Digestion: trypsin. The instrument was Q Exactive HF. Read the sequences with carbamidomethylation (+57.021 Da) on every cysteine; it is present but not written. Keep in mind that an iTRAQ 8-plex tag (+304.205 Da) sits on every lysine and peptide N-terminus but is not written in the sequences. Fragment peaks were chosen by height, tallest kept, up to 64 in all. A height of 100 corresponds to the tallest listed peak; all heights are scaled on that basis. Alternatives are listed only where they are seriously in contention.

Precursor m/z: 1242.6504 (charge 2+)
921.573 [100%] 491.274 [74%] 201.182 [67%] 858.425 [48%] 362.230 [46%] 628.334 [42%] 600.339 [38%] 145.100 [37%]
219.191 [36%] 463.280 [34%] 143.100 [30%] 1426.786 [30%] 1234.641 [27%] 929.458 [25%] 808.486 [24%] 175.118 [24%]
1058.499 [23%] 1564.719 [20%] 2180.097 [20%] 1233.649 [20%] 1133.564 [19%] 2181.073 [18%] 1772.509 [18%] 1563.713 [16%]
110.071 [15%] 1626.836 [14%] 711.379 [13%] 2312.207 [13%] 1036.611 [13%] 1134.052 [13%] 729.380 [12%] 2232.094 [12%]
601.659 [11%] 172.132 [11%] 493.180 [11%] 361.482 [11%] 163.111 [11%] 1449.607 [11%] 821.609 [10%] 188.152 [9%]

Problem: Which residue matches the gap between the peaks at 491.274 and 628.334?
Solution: The residue matching the gap of 137.060 is histidine (H), residue mass 137.059.

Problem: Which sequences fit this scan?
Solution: GEHTEAEGGIYDISNKR
Probability correct: 99%

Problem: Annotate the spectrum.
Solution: immonium H = 110.071, y1 = 175.118, b1 = 362.230, a2 = 463.280, b2 = 491.274, a3 = 600.339, b3 = 628.334, b4 = 729.380, y4 = 808.486, b5 = 858.425, y5 = 921.573, b6 = 929.458, b7 = 1058.499, precursor-18(2+) = 1233.649, y10 = 1426.786, b12 = 1563.713, b12+i = 1564.719

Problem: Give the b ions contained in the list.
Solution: b1, b2, b3, b4, b5, b6, b7 and b12.

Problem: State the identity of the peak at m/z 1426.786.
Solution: Ion y10 is the peak at m/z 1426.786: the last 10 residues (GGIYDISNKR), charge 1+.

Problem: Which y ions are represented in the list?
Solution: y1, y4, y5 and y10.